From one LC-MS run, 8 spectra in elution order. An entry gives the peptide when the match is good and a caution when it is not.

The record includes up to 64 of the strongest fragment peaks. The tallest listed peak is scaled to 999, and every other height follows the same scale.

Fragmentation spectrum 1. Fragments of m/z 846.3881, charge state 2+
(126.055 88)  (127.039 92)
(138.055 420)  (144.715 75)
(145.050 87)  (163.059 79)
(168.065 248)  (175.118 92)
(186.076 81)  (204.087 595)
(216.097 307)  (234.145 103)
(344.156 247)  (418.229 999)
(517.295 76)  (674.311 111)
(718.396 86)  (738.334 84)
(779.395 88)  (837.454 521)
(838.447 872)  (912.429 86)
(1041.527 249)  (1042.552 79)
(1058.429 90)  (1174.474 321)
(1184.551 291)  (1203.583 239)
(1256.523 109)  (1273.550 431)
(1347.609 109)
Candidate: SQQYSNAHEEVPSSK isolated at M+1
Match probability: 99%
Alternatives: n/a
Residues the ladder does not order: S1-Q2, S5-A7, H8-E10, P12-S13, S14-K15
Peak labels: 234.15 (y2) | 418.23 (y4) | 517.30 (y5) | 912.43 (y8) | 1184.55 (y11) | 1347.61 (y12) | 674.31 (y12++) | 738.33 (y13++) | 216.10 (b2) | 344.16 (b3) | 1174.47 (b10) | 1273.55 (b11) | 1256.52 (b11-NH3)

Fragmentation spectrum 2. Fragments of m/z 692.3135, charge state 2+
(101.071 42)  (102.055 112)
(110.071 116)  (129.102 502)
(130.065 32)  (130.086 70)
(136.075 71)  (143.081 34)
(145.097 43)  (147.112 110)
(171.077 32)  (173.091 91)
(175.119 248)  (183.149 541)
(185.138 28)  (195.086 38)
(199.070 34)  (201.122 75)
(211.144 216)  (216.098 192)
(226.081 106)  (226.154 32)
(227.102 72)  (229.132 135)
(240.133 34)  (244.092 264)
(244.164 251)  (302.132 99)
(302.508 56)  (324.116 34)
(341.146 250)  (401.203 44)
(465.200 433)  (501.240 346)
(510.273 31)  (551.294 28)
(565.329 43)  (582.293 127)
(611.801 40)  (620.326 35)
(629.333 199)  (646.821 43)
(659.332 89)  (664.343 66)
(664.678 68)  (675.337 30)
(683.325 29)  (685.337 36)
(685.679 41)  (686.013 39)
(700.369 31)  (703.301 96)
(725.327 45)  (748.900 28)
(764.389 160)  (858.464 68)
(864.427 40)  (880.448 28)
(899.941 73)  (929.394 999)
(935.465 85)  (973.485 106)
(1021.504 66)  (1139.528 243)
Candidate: NEPIPESDPNDR isolated at M+1
Match probability: 99%
Alternatives: n/a
Residues the ladder does not order: N1-E2, P5-E6, S7-D8, P9-D11
Peak labels: 175.12 (y1) | 501.24 (y4) | 703.30 (y6) | 929.39 (y8) | 465.20 (y8++) | 1139.53 (y10) | 244.09 (b2) | 341.15 (b3) | 226.08 (b2-H2O) | 324.12 (b3-NH3) | 216.10 (a2) | 183.15 (internal PI-CO) | 211.14 (internal PI) | 227.10 (internal EP) | 102.06 (imm(E))

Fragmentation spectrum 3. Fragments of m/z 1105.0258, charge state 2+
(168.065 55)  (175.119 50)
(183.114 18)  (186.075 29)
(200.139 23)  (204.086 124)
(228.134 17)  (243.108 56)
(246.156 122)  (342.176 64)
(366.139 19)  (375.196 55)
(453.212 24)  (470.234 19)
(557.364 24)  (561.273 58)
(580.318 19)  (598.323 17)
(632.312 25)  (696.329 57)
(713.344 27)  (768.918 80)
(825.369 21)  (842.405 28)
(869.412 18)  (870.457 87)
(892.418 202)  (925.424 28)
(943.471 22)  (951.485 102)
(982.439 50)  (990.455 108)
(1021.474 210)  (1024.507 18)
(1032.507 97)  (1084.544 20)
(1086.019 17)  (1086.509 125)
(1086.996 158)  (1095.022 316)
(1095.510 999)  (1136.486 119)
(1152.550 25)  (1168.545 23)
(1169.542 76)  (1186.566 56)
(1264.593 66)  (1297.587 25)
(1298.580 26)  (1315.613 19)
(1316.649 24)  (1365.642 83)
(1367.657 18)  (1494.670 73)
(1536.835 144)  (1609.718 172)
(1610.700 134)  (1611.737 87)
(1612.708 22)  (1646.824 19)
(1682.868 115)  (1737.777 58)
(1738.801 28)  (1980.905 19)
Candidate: QVNQKDETKDEPYAWEAR isolated at M+2
Match probability: 99%
Alternatives: n/a
Residues the ladder does not order: Q1-V2, P12-Y13
Peak labels: 175.12 (y1) | 246.16 (y2) | 375.20 (y3) | 561.27 (y4) | 632.31 (y5) | 892.42 (y7) | 1021.47 (y8) | 1136.49 (y9) | 1264.59 (y10) | 1365.64 (y11) | 1494.67 (y12) | 1609.72 (y13) | 1737.78 (y14) | 869.41 (y14++) | 990.46 (y16++) | 228.13 (b2) | 342.18 (b3) | 470.23 (b4) | 598.32 (b5) | 713.34 (b6) | 842.41 (b7) | 1186.57 (b10) | 1315.61 (b11) | 453.21 (b4-NH3) | 580.32 (b5-H2O) | 696.33 (b6-NH3) | 825.37 (b7-NH3) | 925.42 (b8-H2O) | 1168.55 (b10-H2O) | 1169.54 (b10-NH3) | 1297.59 (b11-H2O) | 1298.58 (b11-NH3) | 200.14 (a2) | 1095.02 (precursor-H2O++) | 1095.51 (precursor-NH3++) | 243.11 (internal NQ)

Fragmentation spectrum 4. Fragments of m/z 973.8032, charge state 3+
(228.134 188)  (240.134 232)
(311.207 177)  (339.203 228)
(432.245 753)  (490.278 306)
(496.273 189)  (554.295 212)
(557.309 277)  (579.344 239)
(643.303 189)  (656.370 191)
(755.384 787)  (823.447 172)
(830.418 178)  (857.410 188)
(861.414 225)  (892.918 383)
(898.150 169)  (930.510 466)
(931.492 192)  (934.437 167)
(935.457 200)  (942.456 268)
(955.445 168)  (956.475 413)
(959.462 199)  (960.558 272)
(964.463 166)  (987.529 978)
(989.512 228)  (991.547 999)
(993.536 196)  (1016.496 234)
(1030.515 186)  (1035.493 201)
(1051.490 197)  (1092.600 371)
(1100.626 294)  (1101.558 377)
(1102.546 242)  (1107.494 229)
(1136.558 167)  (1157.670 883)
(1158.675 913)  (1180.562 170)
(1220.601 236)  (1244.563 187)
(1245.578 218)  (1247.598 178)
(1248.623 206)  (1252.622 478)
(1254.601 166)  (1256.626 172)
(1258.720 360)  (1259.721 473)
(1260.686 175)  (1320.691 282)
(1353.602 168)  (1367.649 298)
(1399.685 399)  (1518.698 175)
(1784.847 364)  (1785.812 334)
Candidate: SKLPNEATEMTGC[Carbamidomethyl]VFC[Carbamidomethyl]TPAFTSLVEK isolated at M+2
Match probability: 60%
Alternatives: none of these (confidence 40%)
Peak labels: 823.45 (y7) | 991.55 (y9) | 496.27 (y9++) | 1092.60 (y10) | 1252.62 (y11) | 1399.69 (y12) | 1518.70 (b14) | 311.21 (b3-H2O)

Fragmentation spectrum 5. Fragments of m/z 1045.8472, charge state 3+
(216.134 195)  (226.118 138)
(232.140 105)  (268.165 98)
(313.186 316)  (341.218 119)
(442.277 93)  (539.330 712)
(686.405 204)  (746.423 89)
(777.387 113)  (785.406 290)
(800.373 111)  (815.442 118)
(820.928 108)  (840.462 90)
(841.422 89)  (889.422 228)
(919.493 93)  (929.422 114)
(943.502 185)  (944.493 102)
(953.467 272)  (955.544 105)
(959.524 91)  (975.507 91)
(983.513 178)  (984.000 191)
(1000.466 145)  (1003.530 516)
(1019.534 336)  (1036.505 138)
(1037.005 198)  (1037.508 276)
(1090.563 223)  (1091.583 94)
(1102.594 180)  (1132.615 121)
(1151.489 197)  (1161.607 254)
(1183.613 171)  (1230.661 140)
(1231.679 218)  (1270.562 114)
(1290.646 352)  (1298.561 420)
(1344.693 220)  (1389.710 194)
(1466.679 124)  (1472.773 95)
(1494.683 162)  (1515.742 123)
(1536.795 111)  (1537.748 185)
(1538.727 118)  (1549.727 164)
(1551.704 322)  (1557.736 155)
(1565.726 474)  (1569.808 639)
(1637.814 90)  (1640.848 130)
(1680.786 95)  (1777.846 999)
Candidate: SFGTEDRETQFPVAPQNQVYEYILFR isolated at M+1
Match probability: 90%
Alternatives: n/a
Residues the ladder does not order: S1-Q10, P12-V13, E21-R26
Peak labels: 840.46 (y6) | 1003.53 (y7) | 1102.59 (y8) | 1230.66 (y9) | 1344.69 (y10) | 1472.77 (y11) | 1569.81 (y12) | 785.41 (y12++) | 1640.85 (y13) | 820.93 (y13++) | 1151.49 (b10) | 1298.56 (b11) | 1494.68 (b13) | 1565.73 (b14) | 983.51 (y16-H2O++) | 984.00 (y16-NH3++) | 1515.74 (y25-NH3++) | 268.17 (internal PVA)

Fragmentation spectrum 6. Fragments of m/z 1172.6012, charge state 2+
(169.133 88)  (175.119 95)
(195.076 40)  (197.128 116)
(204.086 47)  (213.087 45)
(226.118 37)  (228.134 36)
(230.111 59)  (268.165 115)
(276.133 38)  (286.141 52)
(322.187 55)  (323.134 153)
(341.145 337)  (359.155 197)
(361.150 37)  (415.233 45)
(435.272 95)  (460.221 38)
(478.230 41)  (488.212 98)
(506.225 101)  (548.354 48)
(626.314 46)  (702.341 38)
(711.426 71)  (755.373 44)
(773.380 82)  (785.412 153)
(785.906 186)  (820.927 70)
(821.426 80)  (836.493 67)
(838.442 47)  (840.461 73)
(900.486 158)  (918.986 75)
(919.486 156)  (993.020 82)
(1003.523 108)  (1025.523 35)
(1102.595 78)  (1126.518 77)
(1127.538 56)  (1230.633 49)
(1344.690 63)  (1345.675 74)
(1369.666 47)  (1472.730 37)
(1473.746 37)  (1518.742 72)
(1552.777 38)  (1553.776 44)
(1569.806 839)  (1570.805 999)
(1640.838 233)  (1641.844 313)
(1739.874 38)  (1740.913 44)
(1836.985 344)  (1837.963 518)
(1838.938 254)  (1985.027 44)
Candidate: ETQFPVAPQN[Deamidated]QVYEYILFR isolated at M+1
Match probability: 50%
Alternatives: ETQFPVAPQNQVYEYILFR isolated at M+2 (confidence 30%); ETQFPVAPQ[Deamidated]NQVYEYILFR isolated at M+1 (confidence 5%); none of these (confidence 15%)
The 1 Da shift has two readings: isotope or deamidation.
Peak labels (top candidate): 175.12 (y1) | 322.19 (y2) | 435.27 (y3) | 548.35 (y4) | 711.43 (y5) | 840.46 (y6) | 1003.52 (y7) | 1102.60 (y8) | 1230.63 (y9) | 1345.68 (y10) | 1473.75 (y11) | 1570.81 (y12) | 785.91 (y12++) | 1641.84 (y13) | 821.43 (y13++) | 1740.91 (y14) | 1837.96 (y15) | 919.49 (y15++) | 1985.03 (y16) | 993.02 (y16++) | 359.16 (b3) | 506.23 (b4) | 702.34 (b6) | 773.38 (b7) | 1552.78 (y12-H2O) | 1553.78 (y12-NH3) | 213.09 (b2-H2O) | 341.15 (b3-H2O) | 488.21 (b4-H2O) | 755.37 (b7-H2O) | 478.23 (a4) | 169.13 (internal PV-CO) | 197.13 (internal PV) | 226.12 (internal PQ) | 228.13 (internal QV) | 268.17 (internal PVA) | 276.13 (internal QF) | 415.23 (internal FPVA)

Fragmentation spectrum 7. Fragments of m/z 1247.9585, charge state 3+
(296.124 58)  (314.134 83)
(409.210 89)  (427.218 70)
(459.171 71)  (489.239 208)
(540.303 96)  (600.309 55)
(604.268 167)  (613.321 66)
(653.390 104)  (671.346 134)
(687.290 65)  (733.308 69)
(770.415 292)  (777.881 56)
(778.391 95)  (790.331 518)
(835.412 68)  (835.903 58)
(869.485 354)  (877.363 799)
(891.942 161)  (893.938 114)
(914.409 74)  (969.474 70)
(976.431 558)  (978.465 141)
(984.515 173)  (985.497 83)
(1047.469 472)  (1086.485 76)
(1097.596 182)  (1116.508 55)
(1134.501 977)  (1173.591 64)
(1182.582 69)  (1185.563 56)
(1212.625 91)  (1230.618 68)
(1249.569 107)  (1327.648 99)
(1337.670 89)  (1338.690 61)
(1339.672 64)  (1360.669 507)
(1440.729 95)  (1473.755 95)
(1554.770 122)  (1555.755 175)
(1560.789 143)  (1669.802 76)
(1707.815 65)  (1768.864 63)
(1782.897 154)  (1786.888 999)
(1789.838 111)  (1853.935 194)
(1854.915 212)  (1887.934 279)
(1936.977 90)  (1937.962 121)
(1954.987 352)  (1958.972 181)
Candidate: KQSQQAVVDIDDLDNLATPESILLSAVSGEDAQDR isolated at M+1
Match probability: 99%
Alternatives: n/a
Residues the ladder does not order: K1-Q5, P19-E20, A32-R35
Peak labels: 489.24 (y4) | 604.27 (y5) | 733.31 (y6) | 790.33 (y7) | 877.36 (y8) | 976.43 (y9) | 1047.47 (y10) | 1134.50 (y11) | 1360.67 (y13) | 1473.76 (y14) | 1560.79 (y15) | 1786.89 (y17) | 893.94 (y17++) | 1887.93 (y18) | 1958.97 (y19) | 600.31 (b5) | 671.35 (b6) | 770.42 (b7) | 869.49 (b8) | 984.52 (b9) | 1097.60 (b10) | 1212.63 (b11) | 1327.65 (b12) | 1440.73 (b13) | 1555.76 (b14) | 778.39 (b14++) | 1669.80 (b15) | 835.41 (b15++) | 1782.90 (b16) | 891.94 (b16++) | 1853.94 (b17) | 1954.99 (b18) | 1116.51 (y11-H2O) | 1768.86 (y17-H2O) | 540.30 (b10-H2O++) | 1936.98 (b18-H2O) | 1937.96 (b18-NH3) | 969.47 (b18-NH3++) | 1182.58 (b22-NH3++) | 1338.69 (b25-H2O++) | 296.12 (internal PES-H2O) | 314.13 (internal PES) | 427.22 (internal PESI) | 459.17 (internal DIDD) | 653.39 (internal PESILL)

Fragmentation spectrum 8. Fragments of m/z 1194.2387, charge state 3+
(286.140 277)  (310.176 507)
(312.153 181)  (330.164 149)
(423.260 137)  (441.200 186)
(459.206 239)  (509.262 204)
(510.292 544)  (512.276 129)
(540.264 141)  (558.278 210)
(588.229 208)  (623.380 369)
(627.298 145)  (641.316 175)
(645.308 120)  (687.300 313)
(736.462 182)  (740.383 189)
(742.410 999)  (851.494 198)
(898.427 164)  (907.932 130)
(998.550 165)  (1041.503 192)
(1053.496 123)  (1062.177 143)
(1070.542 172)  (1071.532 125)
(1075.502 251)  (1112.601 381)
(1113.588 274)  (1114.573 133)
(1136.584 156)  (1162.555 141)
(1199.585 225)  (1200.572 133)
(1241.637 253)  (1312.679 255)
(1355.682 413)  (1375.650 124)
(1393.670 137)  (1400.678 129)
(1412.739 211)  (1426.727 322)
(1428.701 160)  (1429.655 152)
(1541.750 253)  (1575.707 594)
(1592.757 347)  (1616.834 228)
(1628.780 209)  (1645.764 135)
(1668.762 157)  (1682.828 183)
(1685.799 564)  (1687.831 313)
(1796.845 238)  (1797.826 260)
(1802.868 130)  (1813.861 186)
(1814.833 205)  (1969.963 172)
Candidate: ESLEVSIQC[Carbamidomethyl]LESAYGVQGSDANENFDILSIYK isolated at M+2
Match probability: 95%
Alternatives: n/a
Residues the ladder does not order: E1-L3, I7-S12, A13-Y14, G15-V16, Y31-K32
Peak labels: 310.18 (y2) | 423.26 (y3) | 510.29 (y4) | 623.38 (y5) | 736.46 (y6) | 851.49 (y7) | 998.55 (y8) | 1112.60 (y9) | 1241.64 (y10) | 1355.68 (y11) | 1426.73 (y12) | 1541.75 (y13) | 1628.78 (y14) | 1685.80 (y15) | 1813.86 (y16) | 1969.96 (y18) | 330.16 (b3) | 459.21 (b4) | 558.28 (b5) | 645.31 (b6) | 1375.65 (b12) | 1668.76 (y15-NH3) | 1796.85 (y16-NH3) | 898.43 (y16-H2O++) | 312.15 (b3-H2O) | 441.20 (b4-H2O) | 540.26 (b5-H2O) | 627.30 (b6-H2O) | 740.38 (b7-H2O) | 1429.66 (b13-NH3)

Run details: The sample was taken from Nasonia vitripennis. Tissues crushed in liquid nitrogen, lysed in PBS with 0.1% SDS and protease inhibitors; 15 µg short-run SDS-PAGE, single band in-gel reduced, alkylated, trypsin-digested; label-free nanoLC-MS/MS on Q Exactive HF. The proteins had been digested by trypsin. Instrument of acquisition: Q Exactive HF.